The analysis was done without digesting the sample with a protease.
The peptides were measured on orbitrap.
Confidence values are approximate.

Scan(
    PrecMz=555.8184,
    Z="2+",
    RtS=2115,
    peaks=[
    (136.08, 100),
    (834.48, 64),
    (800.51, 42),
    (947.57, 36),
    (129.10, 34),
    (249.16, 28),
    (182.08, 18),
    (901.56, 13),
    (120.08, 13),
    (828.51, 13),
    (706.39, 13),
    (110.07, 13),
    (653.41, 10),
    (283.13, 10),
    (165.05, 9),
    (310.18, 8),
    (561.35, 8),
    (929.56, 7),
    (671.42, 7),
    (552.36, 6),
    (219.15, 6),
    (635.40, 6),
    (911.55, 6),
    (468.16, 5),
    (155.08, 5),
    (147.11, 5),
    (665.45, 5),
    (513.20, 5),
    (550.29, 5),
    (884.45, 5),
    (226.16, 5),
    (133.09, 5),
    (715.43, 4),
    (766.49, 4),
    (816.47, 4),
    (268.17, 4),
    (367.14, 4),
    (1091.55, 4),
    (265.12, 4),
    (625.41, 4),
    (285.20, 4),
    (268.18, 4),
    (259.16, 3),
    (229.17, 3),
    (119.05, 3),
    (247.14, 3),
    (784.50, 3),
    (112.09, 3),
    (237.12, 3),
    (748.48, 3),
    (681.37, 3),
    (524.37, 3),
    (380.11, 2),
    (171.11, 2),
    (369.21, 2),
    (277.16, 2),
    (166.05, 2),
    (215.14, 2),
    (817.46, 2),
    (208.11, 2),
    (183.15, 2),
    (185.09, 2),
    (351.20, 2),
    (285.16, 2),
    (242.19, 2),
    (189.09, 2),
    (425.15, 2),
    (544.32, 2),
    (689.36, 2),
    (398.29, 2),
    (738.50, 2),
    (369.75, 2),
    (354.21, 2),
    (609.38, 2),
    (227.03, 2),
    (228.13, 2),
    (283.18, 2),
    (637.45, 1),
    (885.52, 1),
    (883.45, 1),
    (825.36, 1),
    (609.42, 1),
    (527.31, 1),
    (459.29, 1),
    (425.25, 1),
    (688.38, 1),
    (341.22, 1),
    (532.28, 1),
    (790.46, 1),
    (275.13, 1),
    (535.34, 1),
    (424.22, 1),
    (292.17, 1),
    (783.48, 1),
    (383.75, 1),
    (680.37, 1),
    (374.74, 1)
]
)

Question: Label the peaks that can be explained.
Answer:
182.08	y1 +Y
283.13	y2 +T
550.29	y5 +PGL
706.39	y6 +R
834.48	y7 +K
947.57	y8 +L
277.16	b2 +YL
561.35	b4 +KR
715.43	b6 +PG
828.51	b7 +L
929.56	b8 +T
265.12	y2-H2O
532.28	y5-H2O
688.38	y6-H2O
689.36	y6-NH3
816.47	y7-H2O
817.46	y7-NH3
544.32	b4-NH3
911.55	b8-H2O
249.16	a2
800.51	a7
901.56	a8
155.08	int PG
171.11	int GL
215.14	int LT
242.19	int LK
268.17	int PGL
285.20	int KR
369.21	int PGLT
398.29	int LKR
112.09	imm. R-NH3
136.08	imm. Y

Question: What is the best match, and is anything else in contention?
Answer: YLKRPGLTY 99%

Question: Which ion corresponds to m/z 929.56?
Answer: The ion at m/z 929.56 is b8, corresponding to the first 8 residues (YLKRPGLT), charge 1+.

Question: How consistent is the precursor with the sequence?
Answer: We calculate m/z 555.8189, so the error is -1.0 ppm.

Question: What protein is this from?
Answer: DNA-directed RNA polymerase III subunit RPC1 (POLR3A, O14802), residues 128 to 136.

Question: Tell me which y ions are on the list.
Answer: y1, y2, y5, y6, y7 and y8.